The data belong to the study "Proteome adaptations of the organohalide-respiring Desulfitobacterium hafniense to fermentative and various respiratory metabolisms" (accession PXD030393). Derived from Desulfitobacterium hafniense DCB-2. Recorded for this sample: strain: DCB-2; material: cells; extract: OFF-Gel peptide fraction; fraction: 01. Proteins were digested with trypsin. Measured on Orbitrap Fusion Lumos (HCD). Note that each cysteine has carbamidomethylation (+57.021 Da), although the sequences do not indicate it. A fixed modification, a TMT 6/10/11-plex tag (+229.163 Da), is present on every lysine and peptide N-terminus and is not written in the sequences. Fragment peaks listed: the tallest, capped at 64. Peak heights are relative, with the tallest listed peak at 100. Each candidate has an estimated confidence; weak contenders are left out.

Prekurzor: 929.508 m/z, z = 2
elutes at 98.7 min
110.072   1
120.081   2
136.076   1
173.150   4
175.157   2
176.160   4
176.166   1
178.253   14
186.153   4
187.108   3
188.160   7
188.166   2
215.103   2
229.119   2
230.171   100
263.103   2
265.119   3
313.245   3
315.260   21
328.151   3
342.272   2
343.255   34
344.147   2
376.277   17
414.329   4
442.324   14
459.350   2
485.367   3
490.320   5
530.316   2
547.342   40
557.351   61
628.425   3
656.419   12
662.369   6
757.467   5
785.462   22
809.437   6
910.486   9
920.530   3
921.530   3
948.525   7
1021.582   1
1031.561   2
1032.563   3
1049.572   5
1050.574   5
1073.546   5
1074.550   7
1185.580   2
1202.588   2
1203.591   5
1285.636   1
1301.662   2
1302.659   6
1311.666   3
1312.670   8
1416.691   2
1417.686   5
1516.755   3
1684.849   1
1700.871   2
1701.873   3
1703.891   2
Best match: LVDVEYTFDGNK (99%)
Explained intensity: 82%
Bonds covered: 11 of 11
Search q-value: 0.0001
Source protein: PSP1 domain protein (Dhaf_0062, B8FY26)
Organism: Desulfitobacterium hafniense
Precursor neutral mass: 1857.001 Da
Stretches of unproven order: none
Fragment annotation: 230.171 tag ion; 557.351 b3; 547.342 y3; 343.255 b1; 785.462 b5; 315.260 a1; 376.277 y1; 442.324 b2; 656.419 b4; 910.486 y6; 948.525 b6; 1074.550 y7 M+1; 662.369 y4; 809.437 y5; 1073.546 y7; 757.467 a5; 1050.574 b7 M+1; 490.320 y2; 1049.572 b7; 414.329 a2; 1311.666 b9; 628.425 a4; 1032.563 b7-H2O M+1; 921.530 a6 M+1; 265.119 int(YT); 187.108 int(VD-CO); 920.530 a6; 1031.561 b7-H2O; 1202.588 y8; 344.147 int(DVE); 1301.662 y9; 120.081 F immonium; 229.119 int(VE); 1416.691 y10; 215.103 int(VD); 263.103 int(FD); 530.316 y3-NH3; 1021.582 a7; 136.076 Y immonium